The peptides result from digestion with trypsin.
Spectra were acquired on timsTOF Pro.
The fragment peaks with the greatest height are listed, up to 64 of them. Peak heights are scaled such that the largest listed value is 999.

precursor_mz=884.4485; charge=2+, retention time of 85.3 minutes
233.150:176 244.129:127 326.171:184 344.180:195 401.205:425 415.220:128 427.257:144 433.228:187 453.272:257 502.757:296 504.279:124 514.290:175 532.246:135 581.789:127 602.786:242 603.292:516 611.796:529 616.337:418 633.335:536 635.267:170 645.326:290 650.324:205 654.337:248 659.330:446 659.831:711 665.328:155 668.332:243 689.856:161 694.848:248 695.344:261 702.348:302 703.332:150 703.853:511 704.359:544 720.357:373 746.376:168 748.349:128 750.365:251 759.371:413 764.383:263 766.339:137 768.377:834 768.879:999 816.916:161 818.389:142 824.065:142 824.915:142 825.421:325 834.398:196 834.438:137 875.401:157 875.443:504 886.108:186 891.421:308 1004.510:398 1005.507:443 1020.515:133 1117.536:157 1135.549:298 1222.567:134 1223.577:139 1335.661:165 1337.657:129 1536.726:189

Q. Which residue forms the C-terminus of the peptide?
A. T (threonine).

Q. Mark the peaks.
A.
233.15 y2+
433.23 y4+
764.38 y7+
504.28 b4+
633.34 b5+
720.36 b6+
834.40 b7+
891.42 b8+
1004.51 b9+
502.76 b9++
1135.55 b10+
1222.57 b11+
611.80 b11++
1335.66 b12+
668.33 b12++
703.85 b13++
768.38 b14++
824.92 b15++
344.18 y3-H2O+
415.22 y4-H2O+
746.38 y7-H2O+
702.35 b6-H2O+
703.33 b6-NH3+
1117.54 b10-H2O+
602.79 b11-H2O++
659.33 b12-H2O++
659.83 b12-NH3++
694.85 b13-H2O++
695.34 b13-NH3++
759.37 b14-H2O++
875.44 parent-H2O++
244.13 int DK
401.21 int SLAE
427.26 int LAEL
704.36 b13++ isotope
768.88 b14++ isotope
1005.51 b9+ isotope
1223.58 b11+ isotope

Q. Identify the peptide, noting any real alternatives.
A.
1. LFDKESNGLMSLAELT, probability 99%

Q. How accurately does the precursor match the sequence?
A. Error in ppm: +3.6 (calculated m/z 884.4453).